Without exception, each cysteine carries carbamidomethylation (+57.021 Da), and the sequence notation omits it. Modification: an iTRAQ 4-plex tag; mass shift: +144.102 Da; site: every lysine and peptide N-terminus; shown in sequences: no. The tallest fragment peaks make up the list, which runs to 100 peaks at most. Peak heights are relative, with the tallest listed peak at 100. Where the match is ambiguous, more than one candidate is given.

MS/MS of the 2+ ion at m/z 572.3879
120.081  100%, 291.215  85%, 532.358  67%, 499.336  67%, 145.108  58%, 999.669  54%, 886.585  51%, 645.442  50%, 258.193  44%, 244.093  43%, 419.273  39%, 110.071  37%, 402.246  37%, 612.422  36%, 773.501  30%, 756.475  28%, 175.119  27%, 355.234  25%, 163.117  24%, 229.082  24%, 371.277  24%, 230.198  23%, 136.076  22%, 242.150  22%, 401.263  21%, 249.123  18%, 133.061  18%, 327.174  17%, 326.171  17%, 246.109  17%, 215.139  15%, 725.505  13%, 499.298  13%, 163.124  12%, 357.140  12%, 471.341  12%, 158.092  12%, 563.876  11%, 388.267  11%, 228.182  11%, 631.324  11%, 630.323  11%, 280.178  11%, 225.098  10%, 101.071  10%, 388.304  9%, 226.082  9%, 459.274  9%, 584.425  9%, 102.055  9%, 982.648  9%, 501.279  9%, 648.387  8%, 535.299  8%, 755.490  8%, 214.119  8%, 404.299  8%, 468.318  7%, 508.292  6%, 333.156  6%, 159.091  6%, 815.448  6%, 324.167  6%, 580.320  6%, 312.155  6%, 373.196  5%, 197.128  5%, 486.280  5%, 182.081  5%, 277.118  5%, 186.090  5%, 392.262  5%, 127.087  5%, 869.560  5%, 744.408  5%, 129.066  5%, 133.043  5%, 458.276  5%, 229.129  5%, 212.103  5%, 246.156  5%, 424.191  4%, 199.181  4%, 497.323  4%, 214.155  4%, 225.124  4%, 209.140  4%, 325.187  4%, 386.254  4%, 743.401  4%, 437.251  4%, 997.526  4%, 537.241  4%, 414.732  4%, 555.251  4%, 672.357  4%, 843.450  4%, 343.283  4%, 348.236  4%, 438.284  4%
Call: LLQLLQK
How sure: good
Mods: only the fixed ones
Theoretical neutral mass: 1142.7631 Da
Cleavages seen: 6 of 6
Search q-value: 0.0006
Precursor neutral mass: 1142.761 Da
Order not shown by the fragments: none
Ion assignments: immonium Q 101.07, cleaved tag 145.11, a1 230.20, b1 258.19, y1 291.22, a2 343.28, int LQL 355.23, b2 371.28, y2-H2O 401.26, y2-NH3 402.25, y2 419.27, int LQLL 468.32, a3 471.34, b3 499.34, y3 532.36, parent-NH3++ 563.88, a4 584.43, b4 612.42, y4 645.44, b5 725.51, y5-NH3 756.48, y5 773.50, y6-NH3 869.56, y6 886.59

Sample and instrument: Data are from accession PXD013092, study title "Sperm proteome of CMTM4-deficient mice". In terms of species, the sample is from Mus musculus. Sample details: material: sperm; itraq mix: Cmtm4 knockout and wild type. Proteolysis was carried out with trypsin. The mass spectrometer was Q Exactive.